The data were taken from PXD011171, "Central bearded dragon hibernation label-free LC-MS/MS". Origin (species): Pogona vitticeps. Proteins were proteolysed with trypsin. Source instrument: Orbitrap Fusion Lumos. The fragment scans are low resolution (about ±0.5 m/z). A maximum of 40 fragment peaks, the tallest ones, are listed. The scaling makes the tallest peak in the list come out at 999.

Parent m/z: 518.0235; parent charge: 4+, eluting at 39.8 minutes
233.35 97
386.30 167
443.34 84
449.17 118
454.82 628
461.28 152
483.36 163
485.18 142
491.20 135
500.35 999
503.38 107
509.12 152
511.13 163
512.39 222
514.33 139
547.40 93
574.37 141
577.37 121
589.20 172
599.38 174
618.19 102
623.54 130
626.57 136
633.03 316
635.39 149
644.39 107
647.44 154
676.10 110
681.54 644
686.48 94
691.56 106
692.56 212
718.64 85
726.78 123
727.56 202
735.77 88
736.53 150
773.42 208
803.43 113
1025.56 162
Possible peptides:
  SKSASLNDLKPQNSVNGGPR, probability 99%
Chemical formula: C85H145N29O31; Bonds covered: 11 of 19; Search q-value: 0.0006; Observed mass: 2068.065 Da; Stretches of unproven order: S1-S5, P11-Q12, G17-R20
Identified fragments: 386.30 (y4) | 443.34 (b5-H2O) | 461.28 (b5) | 500.35 (y5) | 574.37 (b6) | 577.37 (y11 2+) | 599.38 (y6) | 635.39 (b12 2+) | 686.48 (y7) | 691.56 (y13 2+) | 692.56 (b13 2+) | 735.77 (b14 2+) | 803.43 (b8) | 1025.56 (y10)